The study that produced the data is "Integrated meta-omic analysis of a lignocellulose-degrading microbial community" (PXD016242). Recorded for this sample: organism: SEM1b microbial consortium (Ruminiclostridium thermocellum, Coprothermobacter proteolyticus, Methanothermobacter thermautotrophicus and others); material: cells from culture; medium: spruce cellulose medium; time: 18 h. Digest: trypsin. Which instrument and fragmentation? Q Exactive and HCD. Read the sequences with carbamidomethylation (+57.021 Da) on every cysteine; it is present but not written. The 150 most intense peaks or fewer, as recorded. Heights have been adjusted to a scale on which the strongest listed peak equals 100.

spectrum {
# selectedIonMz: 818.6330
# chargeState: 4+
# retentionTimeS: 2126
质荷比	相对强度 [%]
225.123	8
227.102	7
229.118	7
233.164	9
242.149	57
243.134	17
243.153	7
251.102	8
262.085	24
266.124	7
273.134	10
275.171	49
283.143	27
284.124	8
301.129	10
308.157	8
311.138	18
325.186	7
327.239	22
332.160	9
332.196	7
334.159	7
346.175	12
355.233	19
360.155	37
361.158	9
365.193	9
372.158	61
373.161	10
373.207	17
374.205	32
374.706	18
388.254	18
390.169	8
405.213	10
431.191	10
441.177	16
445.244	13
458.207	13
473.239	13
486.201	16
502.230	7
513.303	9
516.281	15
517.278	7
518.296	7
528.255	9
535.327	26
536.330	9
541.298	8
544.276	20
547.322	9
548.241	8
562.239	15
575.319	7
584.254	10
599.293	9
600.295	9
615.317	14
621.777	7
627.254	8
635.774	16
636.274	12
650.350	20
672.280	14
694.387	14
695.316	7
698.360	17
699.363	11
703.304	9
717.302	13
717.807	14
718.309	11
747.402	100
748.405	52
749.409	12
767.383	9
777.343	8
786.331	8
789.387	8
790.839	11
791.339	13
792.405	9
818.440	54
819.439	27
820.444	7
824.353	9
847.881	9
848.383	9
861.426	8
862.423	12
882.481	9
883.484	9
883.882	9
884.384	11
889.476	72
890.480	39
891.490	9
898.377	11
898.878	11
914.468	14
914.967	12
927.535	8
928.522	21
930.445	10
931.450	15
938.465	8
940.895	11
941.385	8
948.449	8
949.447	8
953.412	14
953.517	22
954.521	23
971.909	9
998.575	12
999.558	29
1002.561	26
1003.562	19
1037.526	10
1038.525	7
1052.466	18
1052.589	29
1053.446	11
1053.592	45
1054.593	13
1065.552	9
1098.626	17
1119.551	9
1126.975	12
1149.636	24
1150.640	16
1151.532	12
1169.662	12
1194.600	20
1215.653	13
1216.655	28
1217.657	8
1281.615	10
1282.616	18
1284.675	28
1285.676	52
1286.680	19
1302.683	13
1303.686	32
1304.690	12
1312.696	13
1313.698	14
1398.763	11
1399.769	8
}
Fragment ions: 275.171 y3 +AGK, 388.254 y4 +I, 535.327 y5 +F, 650.350 y6 +D, 747.402 y7 +P, 374.205 y7++, 889.476 y9 +AA, 445.244 y9++, 1002.561 y10 +L, 1149.636 y11 +F, 575.319 y11++, 1312.696 y12 +Y, 243.134 b2 +EI, 390.169 b3 +M[+15.9949], 518.296 y5-NH3, 1282.616 y23-H2O++, 225.123 b2-H2O, 372.158 b3-H2O, 486.201 b4-H2O, 672.280 b5-H2O, 971.909 b16-NH3++, 1126.975 b18-NH3++, 242.149 int. IAG, 284.124 int. APD, 332.196 int. FLA, 360.155 int. PDF, 431.191 int. APDF, 458.207 int. FYF, 473.239 int. PDFI, 544.276 int. PDFIA, 243.153 int. IAG isotope, 361.158 int. PDF isotope, 373.161 b3-H2O isotope, 374.706 y7++ isotope, 536.330 y5 isotope, 748.405 y7 isotope, 749.409 y7 2nd isotope, 890.480 y9 isotope, 891.490 y9 2nd isotope, 1003.562 y10 isotope, 1150.640 y11 isotope, 1313.698 y12 isotope
Peptide: EIM[+15.9949]NWGSYM[+15.9949]HSHGLHFYFLAAPDFIAGK
Probability correct: 0.90
Modifications: oxidation on M3 and oxidation on M9
Calculated monoisotopic mass: 3270.5055 Da
Backbone bonds with an ion: 11 of 27
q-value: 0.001
Precursor neutral mass: 3270.503 Da
Residues whose order the peaks leave open: E1-I2, N4-F16, A26-K28